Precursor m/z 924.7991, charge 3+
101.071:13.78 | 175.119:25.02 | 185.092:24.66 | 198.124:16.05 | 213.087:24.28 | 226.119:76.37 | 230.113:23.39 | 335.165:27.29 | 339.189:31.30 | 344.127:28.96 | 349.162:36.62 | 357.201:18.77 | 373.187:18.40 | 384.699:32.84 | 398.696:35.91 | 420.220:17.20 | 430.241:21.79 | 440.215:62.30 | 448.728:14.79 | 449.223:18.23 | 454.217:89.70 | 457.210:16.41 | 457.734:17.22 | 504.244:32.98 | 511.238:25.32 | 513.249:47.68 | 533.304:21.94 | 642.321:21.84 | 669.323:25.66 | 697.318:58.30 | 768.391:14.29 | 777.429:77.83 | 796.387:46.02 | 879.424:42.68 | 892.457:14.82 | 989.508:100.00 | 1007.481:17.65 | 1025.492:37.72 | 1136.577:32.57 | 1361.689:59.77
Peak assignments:
immonium Q	101.071
y1	175.119
int. PD-CO	185.092
int. PQ-CO	198.124
int. PD	213.087
int. PQ	226.119
int. TQ	230.113
b2	339.189
int. PDM	344.127
b5 2+	349.162
int. PQF	373.187
b6 2+	398.696
y4	420.220
b7-H2O 2+	440.215
b7 2+	449.223
b3	454.217
int. PDMI	457.210
b8-H2O 2+	504.244
b4	511.238
b8 2+	513.249
y5	533.304
a5	669.323
b5	697.318
a6	768.391
y7	777.429
b6	796.387
b7-H2O	879.424
y8	892.457
y9	989.508
b8-H2O	1007.481
b8	1025.492
y10	1136.577
y12	1361.689
Best hit: (+144.10)-GHN(+0.98)GWVTQIATTPQFPDMILSASR
ID confidence: near certain, 99%
PTMs: an iTRAQ 4-plex tag on the N-terminus and deamidation on N3 | Chemical formula: C120[13C]3H190N33[15N]O37S | Theoretical neutral mass: 2771.3823 Da | Matched intensity: 89% | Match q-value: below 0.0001 | Source protein: Small ribosomal subunit protein RACK1 (Rack1, P68040) | Location: 13-36 | Observed mass: 2771.375 Da | Residues the ladder does not order: G1-H2, I9-T12, P13-Q14, M18-I19, S21-S23

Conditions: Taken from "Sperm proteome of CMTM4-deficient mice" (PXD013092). Sample from Mus musculus. Sample details: material: sperm; itraq mix: Cmtm4 knockout and wild type. Enzyme used for proteolysis: trypsin. Measured on Q Exactive.